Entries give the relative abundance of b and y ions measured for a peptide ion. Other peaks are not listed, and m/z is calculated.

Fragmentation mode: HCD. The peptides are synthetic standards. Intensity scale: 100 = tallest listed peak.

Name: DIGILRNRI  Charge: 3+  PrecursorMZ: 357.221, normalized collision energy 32
229.12	3	b2
279.68	5	y4^2
336.22	8	y5^2
392.76	3	y6^2
402.25	5	y3
421.27	100	y7^2
477.81	3	y8^2

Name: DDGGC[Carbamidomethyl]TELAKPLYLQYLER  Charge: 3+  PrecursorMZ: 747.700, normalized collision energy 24
175.12	7	y1
231.06	48	b2
288.08	16	b3
290.66	1	y4^2
304.16	7	y2
345.10	22	b4
354.69	5	y5^2
411.23	7	y6^2
417.25	13	y3
492.76	6	y7^2
505.13	14	b5
524.22	2	b10^2
572.75	2	b11^2
580.31	43	y4
597.83	50	y9^2
606.18	6	b6
629.29	2	b12^2
661.88	46	y10^2
697.40	41	y11^2
708.37	57	y5
710.82	5	b13^2
735.23	12	b7
753.94	54	y12^2
767.37	5	b14^2
818.46	53	y13^2
821.45	32	y6
831.40	3	b15^2
848.31	13	b8
868.98	100	y14^2
912.93	3	b16^2
919.35	20	b9
949.00	41	y15^2
977.51	35	y16^2
984.51	28	y7
1006.02	84	y17^2
1047.44	3	b10
1063.53	2	y18^2
1097.60	6	y8
1194.65	54	y9
1257.58	4	b12
1322.75	3	y10
1420.64	5	b13
1533.73	2	b14

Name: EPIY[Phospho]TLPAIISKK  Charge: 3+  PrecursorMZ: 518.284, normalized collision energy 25
147.11	3	y1
238.17	3	y4^2
275.21	2	y2
294.71	8	y5^2
330.23	1	y6^2
340.19	1	b3
362.24	13	y3
378.75	100	y7^2
435.29	8	y8^2
475.32	35	y4
485.82	13	y9^2
588.41	23	y5
607.33	55	y10^2
659.45	17	y6
663.88	46	y11^2
684.26	9	b5
712.40	2	y12^2
756.50	38	y7
797.35	16	b6
965.44	7	b8
1078.52	1	b9

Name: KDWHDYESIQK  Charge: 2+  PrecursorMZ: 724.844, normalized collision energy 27
147.11	44	y1
244.13	41	b2
275.17	63	y2
388.26	17	y3
430.21	29	b3
475.29	49	y4
510.24	19	y8^2
531.22	22	b8^2
567.27	51	b4
587.76	21	b9^2
603.28	99	y9^2
604.33	17	y5
651.79	54	b10^2
660.80	100	y10^2
682.29	44	b5
767.39	51	y6
845.36	18	b6
882.42	72	y7
974.40	32	b7
1019.48	62	y8
1061.43	26	b8
1174.52	89	b9
1205.56	59	y9
1302.57	50	b10
1320.59	37	y10

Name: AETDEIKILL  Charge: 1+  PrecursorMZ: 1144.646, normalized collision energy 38
201.09	100	b2
245.19	8	y2
302.13	34	b3
417.16	88	b4
486.36	13	y4
546.20	96	b5
659.29	16	b6
900.47	26	b8

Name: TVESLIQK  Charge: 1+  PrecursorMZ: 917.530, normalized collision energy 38
147.11	10	y1
201.12	100	b2
275.17	19	y2
330.17	46	b3
388.26	16	y3
417.20	37	b4
530.28	7	b5
588.37	4	y5